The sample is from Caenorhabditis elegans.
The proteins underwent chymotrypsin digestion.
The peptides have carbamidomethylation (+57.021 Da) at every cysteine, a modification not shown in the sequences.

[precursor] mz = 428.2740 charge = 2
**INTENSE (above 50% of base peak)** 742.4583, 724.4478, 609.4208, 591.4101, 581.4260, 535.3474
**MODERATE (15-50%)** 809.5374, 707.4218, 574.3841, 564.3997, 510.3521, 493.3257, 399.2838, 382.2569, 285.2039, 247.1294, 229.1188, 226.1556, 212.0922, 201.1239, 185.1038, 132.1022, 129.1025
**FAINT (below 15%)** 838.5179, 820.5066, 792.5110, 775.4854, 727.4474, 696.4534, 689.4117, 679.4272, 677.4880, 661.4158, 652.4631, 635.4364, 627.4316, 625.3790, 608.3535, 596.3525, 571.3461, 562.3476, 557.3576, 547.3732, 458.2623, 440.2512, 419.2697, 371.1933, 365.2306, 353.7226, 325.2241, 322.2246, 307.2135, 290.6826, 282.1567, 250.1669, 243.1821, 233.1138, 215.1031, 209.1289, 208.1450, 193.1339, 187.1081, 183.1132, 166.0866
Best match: KRPKVDL
Match confidence: very high, 99%
Mods: none; Precursor mass error: -0.4 ppm; Explained intensity: 57%; Bonds covered: 6 of 6; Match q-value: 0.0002; Observed mass: 854.533 Da
Fragment ions: y1 at 132.1022 | y2 at 247.1294 | y5 at 571.3461 | y6 at 727.4474 | b2 at 285.2039 | b3 at 382.2569 | b4 at 510.3521 | b5 at 609.4208 | b6 at 724.4478 | y2-H2O at 229.1188 | b3-NH3 at 365.2306 | b4-NH3 at 493.3257 | b5-H2O at 591.4101 | b6-NH3 at 707.4218 | b6-H2O++ at 353.7226 | a5 at 581.4260 | a6 at 696.4534 | prec-H2O++ at 419.2697 | int. VD-CO at 187.1081 | int. VD at 215.1031 | int. PK at 226.1556 | int. PKV at 325.2241 | int. PKVD at 440.2512